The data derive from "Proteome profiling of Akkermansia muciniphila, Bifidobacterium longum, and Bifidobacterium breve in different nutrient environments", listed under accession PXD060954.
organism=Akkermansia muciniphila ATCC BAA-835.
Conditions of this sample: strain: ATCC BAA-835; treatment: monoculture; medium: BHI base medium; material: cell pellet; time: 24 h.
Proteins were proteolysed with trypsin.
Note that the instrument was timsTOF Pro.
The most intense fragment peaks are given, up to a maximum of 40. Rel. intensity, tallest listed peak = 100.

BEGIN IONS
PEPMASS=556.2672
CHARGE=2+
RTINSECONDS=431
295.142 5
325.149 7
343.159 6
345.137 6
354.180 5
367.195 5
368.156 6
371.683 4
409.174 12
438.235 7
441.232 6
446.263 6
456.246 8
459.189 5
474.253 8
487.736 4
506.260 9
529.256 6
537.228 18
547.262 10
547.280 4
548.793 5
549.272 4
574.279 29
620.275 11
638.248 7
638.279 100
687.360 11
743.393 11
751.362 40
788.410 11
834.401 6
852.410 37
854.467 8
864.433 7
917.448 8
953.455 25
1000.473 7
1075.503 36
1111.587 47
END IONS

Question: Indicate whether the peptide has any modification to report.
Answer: Yes, the following: oxidation on M9.

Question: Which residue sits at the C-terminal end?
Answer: K = lysine.

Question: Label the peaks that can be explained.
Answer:
y3	409.174
y4	537.228
y5	638.279
y6	751.362
y7	852.410
y8	953.455
b5	474.253
y5-CH4SO	574.279
y5-H2O	620.275
y6-CH4SO	687.360
y7-CH4SO	788.410
y7-H2O	834.401
b4-H2O	343.159
b5-H2O	456.246
precursor-H2O^2	547.262
internal TQD	345.137

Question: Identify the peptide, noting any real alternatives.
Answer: GTTTITQDM[Oxidation]K - 0.99

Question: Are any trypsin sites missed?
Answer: None were missed.